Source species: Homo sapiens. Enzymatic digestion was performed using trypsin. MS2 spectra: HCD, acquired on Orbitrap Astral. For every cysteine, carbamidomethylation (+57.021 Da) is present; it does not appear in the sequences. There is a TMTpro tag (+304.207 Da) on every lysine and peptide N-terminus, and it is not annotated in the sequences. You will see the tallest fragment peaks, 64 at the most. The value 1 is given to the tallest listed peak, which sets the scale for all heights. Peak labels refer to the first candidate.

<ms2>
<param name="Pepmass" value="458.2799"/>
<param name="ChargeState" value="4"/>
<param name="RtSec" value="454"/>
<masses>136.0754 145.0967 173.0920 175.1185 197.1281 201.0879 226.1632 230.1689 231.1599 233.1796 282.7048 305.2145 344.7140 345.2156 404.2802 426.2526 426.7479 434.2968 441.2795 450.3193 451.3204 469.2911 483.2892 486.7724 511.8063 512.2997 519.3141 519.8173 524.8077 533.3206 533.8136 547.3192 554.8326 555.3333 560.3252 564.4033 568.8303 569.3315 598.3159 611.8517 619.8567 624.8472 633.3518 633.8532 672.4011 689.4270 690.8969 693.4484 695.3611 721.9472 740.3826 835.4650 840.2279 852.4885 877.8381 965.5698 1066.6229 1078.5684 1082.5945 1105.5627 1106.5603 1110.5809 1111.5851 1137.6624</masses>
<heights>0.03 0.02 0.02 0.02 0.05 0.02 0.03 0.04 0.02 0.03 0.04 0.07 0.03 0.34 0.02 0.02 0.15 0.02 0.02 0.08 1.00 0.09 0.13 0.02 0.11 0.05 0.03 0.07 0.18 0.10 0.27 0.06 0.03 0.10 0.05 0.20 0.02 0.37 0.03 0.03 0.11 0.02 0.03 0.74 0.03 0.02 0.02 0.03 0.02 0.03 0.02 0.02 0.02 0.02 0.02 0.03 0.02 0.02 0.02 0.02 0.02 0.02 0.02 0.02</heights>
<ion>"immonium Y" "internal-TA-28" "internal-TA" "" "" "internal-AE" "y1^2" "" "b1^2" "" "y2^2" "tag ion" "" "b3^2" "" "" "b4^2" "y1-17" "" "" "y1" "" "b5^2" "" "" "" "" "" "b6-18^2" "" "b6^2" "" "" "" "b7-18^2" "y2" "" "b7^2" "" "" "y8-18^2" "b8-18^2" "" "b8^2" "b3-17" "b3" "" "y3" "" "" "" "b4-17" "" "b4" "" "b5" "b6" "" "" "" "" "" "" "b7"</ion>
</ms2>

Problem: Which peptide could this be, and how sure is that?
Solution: RLDYITAEIK
Assignment confidence: 99%

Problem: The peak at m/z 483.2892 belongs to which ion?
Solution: m/z 483.2892 is due to b5^2, that is, the first 5 residues (RLDYI), charge 2+.

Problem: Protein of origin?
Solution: Prefoldin subunit 6 (PFDN6, O15212), residues 79 to 88.